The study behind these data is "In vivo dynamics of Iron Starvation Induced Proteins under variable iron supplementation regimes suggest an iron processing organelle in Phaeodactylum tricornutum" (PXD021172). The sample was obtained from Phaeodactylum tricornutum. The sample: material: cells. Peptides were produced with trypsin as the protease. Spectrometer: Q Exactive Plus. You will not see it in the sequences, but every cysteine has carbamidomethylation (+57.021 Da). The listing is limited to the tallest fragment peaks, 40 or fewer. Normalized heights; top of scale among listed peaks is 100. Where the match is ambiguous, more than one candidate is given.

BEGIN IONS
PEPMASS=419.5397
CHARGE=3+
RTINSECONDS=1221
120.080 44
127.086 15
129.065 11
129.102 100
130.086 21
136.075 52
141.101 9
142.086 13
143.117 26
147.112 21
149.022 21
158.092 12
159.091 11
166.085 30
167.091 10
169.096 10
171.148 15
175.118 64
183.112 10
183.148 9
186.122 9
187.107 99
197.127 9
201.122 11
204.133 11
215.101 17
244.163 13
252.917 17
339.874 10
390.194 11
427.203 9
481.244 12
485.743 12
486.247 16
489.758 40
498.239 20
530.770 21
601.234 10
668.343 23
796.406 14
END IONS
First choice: DVVM(ox)QGLAHDR
ID confidence: confident, 99%
Calculated monoisotopic mass: 1255.5979 Da; Precursor mass error: -0.5 ppm; Share of listed intensity explained: 30%; From protein: Threonine synthase N-terminal domain-containing protein (PTTT1_LOCUS20348, A0A8J9SKX7); Taxon: Phaeodactylum tricornutum; Precursor neutral mass: 1255.597 Da; Order taken from the database: D1-V2, V3-M4, G6-L7, H9-D10
Matched peaks:
| m/z | ion |
|---|---|
| 158.092 | y1-NH3 |
| 175.118 | y1 |
| 187.107 | a2 |
| 215.101 | b2 |
| 390.194 | y7-NH3²⁺ |
| 427.203 | y3 |
| 498.239 | y4 |
| 668.343 | y6 |
| 796.406 | y7 |